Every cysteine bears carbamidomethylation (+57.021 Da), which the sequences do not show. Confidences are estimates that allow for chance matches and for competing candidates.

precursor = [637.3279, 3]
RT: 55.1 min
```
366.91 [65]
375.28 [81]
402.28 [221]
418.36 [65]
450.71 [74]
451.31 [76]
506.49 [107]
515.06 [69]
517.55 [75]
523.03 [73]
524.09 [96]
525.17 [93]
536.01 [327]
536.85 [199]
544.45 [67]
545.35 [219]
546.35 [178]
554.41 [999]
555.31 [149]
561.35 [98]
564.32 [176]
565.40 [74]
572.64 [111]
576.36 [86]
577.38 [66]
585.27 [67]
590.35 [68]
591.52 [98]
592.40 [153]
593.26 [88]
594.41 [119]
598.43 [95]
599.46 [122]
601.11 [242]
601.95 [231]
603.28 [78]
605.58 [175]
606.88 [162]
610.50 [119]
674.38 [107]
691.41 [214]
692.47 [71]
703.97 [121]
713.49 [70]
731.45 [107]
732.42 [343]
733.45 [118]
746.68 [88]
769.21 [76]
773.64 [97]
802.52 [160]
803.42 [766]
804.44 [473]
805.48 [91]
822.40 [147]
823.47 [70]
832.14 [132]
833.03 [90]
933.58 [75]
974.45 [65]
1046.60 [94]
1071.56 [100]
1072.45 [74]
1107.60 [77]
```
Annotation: 366.91 -> b7²⁺ | 402.28 -> b8²⁺ | 418.36 -> y4 | 450.71 -> b9²⁺ | 451.31 -> b4 | 536.01 -> b11-H2O²⁺ | 554.41 -> y11²⁺ | 564.32 -> b5 | 565.40 -> b5 M+1 | 576.36 -> y6 | 610.50 -> b12²⁺ | 691.41 -> y7 | 692.47 -> y7 M+1 | 732.42 -> b7 | 733.45 -> b7 M+1 | 803.42 -> b8 | 804.44 -> b8 M+1 | 822.40 -> y8 | 823.47 -> y8 M+1 | 832.14 -> b17²⁺ | 1107.60 -> y11
Top candidate: [+42.0106]-AHLSLPAAPSTMDASAVTK
Conf.: very strong
PTMs: acetylation on the N-terminus; Formula: C82H136N22O28S; Intensity explained: 49%; Cleavages seen: 10 of 18; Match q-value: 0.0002; Source protein: Calcium-transporting ATPase (TCDM_06126, V5BLM1); Protein positions: 2-20; Protein's organism: Trypanosoma cruzi; Measured neutral mass: 1908.962 Da; Order not shown by the fragments: A1-S4, P6-A7, S10-T11, A14-S15, A16-V17, T18-K19

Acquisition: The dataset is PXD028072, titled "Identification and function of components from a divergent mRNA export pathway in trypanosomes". Sample from Trypanosoma cruzi Dm28c. Experimental condition: strain: Dm28c; genotype: wild type. enzyme=trypsin. MS/MS acquired on LTQ Orbitrap XL ETD. MS2 resolution: low (0.5 m/z tolerance).